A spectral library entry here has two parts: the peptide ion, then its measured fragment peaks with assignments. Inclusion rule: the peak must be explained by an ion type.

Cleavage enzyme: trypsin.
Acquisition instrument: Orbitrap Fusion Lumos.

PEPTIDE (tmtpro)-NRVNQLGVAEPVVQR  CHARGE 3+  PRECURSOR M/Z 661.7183
175.118 [472] y(1)
228.133 [114] int VQ
286.150 [146] y(2)-NH3
288.182 [73] b(2)^2
303.177 [85] y(2)
305.214 [82] whole tag
385.219 [134] y(3)-NH3
394.738 [146] b(4)^2
402.246 [104] y(3)
450.254 [91] b(5)-NH3^2
501.312 [161] y(4)
515.306 [122] b(6)^2
543.818 [295] b(7)^2
558.331 [140] b(2)-NH3
593.353 [376] b(8)^2
598.365 [1000] y(5)
628.873 [448] b(9)^2
657.399 [161] b(3)-NH3
693.393 [784] b(10)^2
727.408 [133] y(6)
741.920 [128] b(11)^2
771.444 [67] b(4)-NH3
791.454 [272] b(12)^2
791.954 [382] b(12)^2 13C
798.444 [333] y(7)
897.514 [145] y(8)
899.503 [130] b(5)-NH3
954.533 [534] y(9)
1067.619 [194] y(10)
1195.678 [98] y(11)
1309.721 [107] y(12)
1385.786 [80] b(10)
Estimated confidence: 99%

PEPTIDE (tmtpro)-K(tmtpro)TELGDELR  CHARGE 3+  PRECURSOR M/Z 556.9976
175.119 [800] y(1)
271.176 [84] y(2)-NH3
288.203 [1000] y(2)
305.215 [92] whole tag
369.263 [120] b(1)^2
417.245 [896] y(3)
484.307 [322] b(3)^2
540.849 [118] b(4)^2
626.871 [527] b(6)^2
691.393 [579] b(7)^2
702.372 [297] y(6)
932.466 [267] y(8)
Estimated confidence: 99%

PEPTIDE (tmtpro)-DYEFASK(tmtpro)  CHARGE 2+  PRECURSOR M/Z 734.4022
305.214 [253] whole tag
420.241 [896] b(1)
451.320 [547] y(1)
538.351 [773] y(2)
555.309 [123] a(2)
583.304 [332] b(2)
609.389 [622] y(3)
684.352 [179] a(3)
712.346 [1000] b(3)
725.398 [139] p-H2O^2
756.456 [523] y(4)
831.420 [213] a(4)
859.414 [711] b(4)
885.499 [234] y(5)
902.460 [72] a(5)
930.451 [688] b(5)
989.489 [69] a(6)
999.470 [79] b(6)-H2O
1017.483 [317] b(6)
1048.560 [552] y(6)
Estimated confidence: 99%